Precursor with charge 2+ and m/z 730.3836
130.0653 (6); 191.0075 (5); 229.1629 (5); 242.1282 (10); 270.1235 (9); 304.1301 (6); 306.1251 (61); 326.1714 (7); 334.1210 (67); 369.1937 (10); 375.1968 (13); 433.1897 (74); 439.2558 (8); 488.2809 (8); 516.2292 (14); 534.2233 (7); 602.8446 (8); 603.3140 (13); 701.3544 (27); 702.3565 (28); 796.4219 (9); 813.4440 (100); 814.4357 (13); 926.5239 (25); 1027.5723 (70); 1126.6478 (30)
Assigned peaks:
375.1968: y3+ +NNK
488.2809: y4+ +L
603.3140: y5+ +D
813.4440: y7+ +PI
926.5239: y8+ +L
1027.5723: y9+ +T
1126.6478: y10+ +V
334.1210: b2+ +M[Oxidation]W
433.1897: b3+ +V
796.4219: y7-NH3+
270.1235: b2-CH4SO+
369.1937: b3-CH4SO+
516.2292: b4-H2O+
306.1251: a2+
326.1714: int. PID
439.2558: int. LPID
Match: M[Oxidation]WVTLPIDLNNK (0.99)
Mods: oxidation on M1 | Chemical formula: C66H106N16O19S | Precursor mass error: -1.0 ppm | Cleavages seen: 7 of 11 | Source protein: Calcium-binding and coiled-coil domain-containing protein 2 (CALCOCO2, Q13137) | Organism: Homo sapiens | Measured neutral mass: 1458.753 Da | Residues whose order the peaks leave open: M1-W2, P6-I7, N10-K12

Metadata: Organism: Homo sapiens. Spectra were acquired by HCD fragmentation.